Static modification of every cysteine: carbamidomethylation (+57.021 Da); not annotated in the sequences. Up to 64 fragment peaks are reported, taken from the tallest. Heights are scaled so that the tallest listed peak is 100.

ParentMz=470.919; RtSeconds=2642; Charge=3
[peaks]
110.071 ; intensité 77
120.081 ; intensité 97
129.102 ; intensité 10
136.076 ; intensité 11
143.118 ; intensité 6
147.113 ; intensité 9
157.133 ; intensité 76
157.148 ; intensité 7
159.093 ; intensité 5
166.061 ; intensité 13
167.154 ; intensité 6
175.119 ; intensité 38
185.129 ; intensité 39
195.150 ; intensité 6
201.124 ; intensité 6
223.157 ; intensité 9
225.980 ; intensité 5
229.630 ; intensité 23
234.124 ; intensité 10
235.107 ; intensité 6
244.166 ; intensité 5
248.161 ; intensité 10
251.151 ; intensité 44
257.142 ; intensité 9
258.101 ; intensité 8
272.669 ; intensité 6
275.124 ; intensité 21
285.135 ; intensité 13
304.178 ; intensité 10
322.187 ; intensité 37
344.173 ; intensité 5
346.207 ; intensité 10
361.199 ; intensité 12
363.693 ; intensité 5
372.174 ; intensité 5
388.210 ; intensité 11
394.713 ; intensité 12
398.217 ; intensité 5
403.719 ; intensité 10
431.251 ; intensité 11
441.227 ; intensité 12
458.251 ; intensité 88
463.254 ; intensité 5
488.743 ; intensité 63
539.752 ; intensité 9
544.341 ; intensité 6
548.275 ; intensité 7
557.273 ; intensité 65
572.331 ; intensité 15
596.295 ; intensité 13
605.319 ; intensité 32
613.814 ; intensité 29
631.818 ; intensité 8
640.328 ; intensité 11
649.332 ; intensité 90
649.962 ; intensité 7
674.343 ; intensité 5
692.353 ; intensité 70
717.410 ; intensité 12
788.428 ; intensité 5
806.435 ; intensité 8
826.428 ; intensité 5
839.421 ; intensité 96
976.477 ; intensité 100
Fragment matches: y1 = 175.119, y2 = 361.199, y3 = 458.251, y3++ = 229.630, y4 = 605.319, y5 = 692.353, y6 = 839.421, y7 = 976.477, y7++ = 488.743, y8++ = 557.273, y9++ = 613.814, y10++ = 649.332, b2 = 185.129, b5 = 572.331, b7 = 806.435, b7++ = 403.719, y2-NH3 = 344.173, y3-NH3 = 441.227, y5-H2O = 674.343, y10-H2O++ = 640.328, b7-H2O = 788.428, b7-H2O++ = 394.713, a2 = 157.133, internal-LH-CO = 223.157, internal-FS = 235.107, internal-LH = 251.151, internal-HF-CO = 257.142, internal-HH = 275.124, internal-HF = 285.135, internal-ALH = 322.187, internal-LHH = 388.210, imm H = 110.071, imm F = 120.081, imm W = 159.093
Best match: LALHHFSFPWR
Match probability: 99%
PTMs: none
Calculated mass: 1409.7357 Da
Backbone bonds with an ion: 10 of 10
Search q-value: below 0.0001
Observed mass: 1409.735 Da

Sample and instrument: The biological material was derived from Scophthalmus maximus. The sample: material: liver lipid droplets; time: 48 hours post-injection; treatment: PBS injection (control). Proteins were proteolysed with trypsin. The fragmentation method was HCD, and the measurements were made on Q Exactive HF.